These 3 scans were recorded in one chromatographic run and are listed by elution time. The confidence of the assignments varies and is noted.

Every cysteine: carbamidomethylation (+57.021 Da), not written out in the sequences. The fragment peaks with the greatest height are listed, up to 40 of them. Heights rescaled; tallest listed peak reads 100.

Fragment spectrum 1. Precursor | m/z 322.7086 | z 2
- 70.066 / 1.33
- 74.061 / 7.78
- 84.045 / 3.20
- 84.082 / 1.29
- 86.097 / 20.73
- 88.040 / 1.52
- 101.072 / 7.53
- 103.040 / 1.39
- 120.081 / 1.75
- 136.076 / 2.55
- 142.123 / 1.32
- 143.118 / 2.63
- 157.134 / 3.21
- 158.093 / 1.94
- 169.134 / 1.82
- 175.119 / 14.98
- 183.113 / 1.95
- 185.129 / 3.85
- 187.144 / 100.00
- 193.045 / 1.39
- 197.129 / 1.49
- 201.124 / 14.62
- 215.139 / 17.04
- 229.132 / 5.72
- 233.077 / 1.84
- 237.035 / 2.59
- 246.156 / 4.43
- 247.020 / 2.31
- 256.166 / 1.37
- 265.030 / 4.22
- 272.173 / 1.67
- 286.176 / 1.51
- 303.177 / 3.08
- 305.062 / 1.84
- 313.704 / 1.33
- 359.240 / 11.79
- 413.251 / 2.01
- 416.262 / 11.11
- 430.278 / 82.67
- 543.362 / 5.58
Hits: no reliable match

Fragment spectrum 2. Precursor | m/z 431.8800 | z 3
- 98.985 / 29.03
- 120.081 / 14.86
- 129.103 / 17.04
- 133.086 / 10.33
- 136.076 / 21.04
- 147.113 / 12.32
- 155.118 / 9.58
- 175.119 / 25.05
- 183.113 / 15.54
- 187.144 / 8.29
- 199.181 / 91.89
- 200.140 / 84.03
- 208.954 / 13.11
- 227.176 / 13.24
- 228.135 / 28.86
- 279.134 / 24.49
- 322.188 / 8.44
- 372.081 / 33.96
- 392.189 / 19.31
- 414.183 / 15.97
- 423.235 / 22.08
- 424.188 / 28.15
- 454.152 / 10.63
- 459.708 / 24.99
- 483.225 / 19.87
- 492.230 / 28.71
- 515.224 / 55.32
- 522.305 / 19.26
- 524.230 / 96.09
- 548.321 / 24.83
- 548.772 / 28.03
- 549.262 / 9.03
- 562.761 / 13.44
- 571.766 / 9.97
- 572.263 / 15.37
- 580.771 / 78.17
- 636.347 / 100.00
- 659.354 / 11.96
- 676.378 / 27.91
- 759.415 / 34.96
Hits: no reliable match

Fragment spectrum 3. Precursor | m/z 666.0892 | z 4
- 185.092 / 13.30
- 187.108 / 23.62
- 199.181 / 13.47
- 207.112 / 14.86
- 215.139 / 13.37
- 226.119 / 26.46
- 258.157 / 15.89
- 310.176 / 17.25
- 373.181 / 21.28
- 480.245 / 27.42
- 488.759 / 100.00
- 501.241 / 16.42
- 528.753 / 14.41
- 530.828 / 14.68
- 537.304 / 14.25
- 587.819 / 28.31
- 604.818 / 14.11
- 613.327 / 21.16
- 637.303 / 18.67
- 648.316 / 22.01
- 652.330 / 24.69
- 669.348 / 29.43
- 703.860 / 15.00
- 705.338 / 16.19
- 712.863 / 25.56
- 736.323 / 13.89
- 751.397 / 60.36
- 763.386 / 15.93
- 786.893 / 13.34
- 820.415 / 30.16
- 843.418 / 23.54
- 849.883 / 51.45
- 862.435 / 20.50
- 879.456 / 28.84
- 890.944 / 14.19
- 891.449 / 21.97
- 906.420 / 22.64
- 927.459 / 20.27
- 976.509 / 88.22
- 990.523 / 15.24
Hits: unassigned

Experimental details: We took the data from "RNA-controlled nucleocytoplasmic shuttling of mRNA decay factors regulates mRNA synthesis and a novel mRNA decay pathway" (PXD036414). The sample derives from Saccharomyces cerevisiae. Recorded for this sample: treatment: anti-FLAG pull-down (bait Xrn1-FLAG); extract: SDS-PAGE in-gel tryptic digest. Proteolysis was carried out with trypsin. For these measurements the instrument was Q Exactive and fragmentation was done by HCD.